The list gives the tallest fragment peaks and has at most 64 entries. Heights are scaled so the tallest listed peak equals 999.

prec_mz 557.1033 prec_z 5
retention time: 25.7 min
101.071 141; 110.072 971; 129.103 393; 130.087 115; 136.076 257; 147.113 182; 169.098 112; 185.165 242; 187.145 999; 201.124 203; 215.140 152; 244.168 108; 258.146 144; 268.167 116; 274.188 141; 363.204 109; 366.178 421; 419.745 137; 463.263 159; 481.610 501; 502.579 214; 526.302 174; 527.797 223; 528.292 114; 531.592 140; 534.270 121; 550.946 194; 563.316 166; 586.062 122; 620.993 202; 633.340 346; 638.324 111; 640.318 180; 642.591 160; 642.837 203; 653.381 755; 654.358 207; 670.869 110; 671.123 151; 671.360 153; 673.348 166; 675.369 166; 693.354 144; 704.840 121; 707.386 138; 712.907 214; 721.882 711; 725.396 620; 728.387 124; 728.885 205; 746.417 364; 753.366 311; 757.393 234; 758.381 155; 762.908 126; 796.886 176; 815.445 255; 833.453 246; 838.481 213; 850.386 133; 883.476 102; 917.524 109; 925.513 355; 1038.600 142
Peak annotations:
ion	m/z
immonium Q	101.071
immonium H	110.072
y1-H2O	129.103
y1-NH3	130.087
immonium Y	136.076
y1	147.113
a2	187.145
b2	215.140
y2-NH3	258.146
y15(3+)	550.946
y17(3+)	620.993
y12(2+)	673.348
y6	675.369
b6	707.386
y7-H2O	728.387
y7	746.417
y14(2+)	757.393
y8	883.476
Proposed sequence: TLNLHQTIPLHAPYVEAHATGIEQK, very likely, 90%
Calculated mass: 2780.4610 Da; Bond coverage: 10 of 24; Source protein: Heterodisulfide reductase, iron-sulfur-binding subunit, putative (DVU_0849, Q72DT0); Protein's organism: Nitratidesulfovibrio vulgaris; Residues whose order the peaks leave open: T1-L2, N3-Q6, T7-I8, P9-L10, A12-P13, Y14-A17, T20-Q24
Looks chimeric with: VEHPAVLSLAQHLEK, charge 3, m/z 557.65; its peaks: b3 366.178, y4 526.302, b5 534.270, b6 633.340, y5 654.358, y6 725.396, b8 833.453, y7 838.481, y8 925.513, y9 1038.600

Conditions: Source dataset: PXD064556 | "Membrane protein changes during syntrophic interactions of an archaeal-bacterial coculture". Organisms in this study: Nitratidesulfovibrio vulgaris str. Hildenborough and Methanococcus maripaludis S2. Cleavage enzyme: trypsin. For these measurements the instrument was Orbitrap Exploris 480 and fragmentation was done by HCD.